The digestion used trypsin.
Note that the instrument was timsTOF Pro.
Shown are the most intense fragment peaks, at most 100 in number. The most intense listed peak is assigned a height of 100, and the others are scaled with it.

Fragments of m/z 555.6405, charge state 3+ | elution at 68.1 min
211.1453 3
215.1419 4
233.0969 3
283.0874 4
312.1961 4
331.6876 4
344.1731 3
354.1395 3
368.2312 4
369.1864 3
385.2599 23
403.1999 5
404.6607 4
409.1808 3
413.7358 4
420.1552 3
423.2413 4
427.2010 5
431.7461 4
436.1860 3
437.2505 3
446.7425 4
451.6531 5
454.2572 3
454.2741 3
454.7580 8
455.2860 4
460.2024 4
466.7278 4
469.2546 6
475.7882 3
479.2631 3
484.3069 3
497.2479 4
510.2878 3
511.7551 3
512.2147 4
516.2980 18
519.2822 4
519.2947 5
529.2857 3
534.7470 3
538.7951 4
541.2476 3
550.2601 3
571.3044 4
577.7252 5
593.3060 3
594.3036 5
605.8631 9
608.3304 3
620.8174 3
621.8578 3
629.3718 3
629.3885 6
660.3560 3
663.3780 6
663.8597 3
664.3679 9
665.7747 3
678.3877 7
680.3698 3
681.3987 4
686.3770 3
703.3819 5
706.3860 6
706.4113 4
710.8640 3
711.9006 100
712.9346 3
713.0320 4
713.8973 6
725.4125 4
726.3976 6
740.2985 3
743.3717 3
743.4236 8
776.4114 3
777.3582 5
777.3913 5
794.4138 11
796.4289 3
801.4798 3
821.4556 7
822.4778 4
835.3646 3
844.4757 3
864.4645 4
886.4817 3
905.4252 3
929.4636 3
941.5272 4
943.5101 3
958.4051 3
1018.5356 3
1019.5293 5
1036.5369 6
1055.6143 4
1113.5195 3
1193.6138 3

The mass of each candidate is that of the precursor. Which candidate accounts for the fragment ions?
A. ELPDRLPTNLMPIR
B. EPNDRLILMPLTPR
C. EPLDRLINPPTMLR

A
Looking at matched b and y ions, we get 11 for A, 0 for B and 3 for C.

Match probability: 99%
Marked peaks: y12^2 at 711.9006 | y3 at 385.2599 | y4 at 516.2980 | y10^2 at 605.8631 | y6 at 743.4236 | b7 at 821.4556 | y5 at 629.3885 | b9 at 1036.5369 | y11^2 at 663.3780 | b6-H2O at 706.3860 | y6-NH3 at 726.3976 | y9-NH3^2 at 519.2947 | b9-NH3 at 1019.5293 | y12-NH3^2 at 703.3819 | y3-NH3 at 368.2312 | y7-H2O^2 at 413.7358 | a2 at 215.1419 | y8 at 941.5272 | a3 at 312.1961 | b5-H2O at 593.3060 | b12-H2O^2 at 680.3698 | b9-H2O at 1018.5356 | internal-LP at 211.1453 | y7 at 844.4757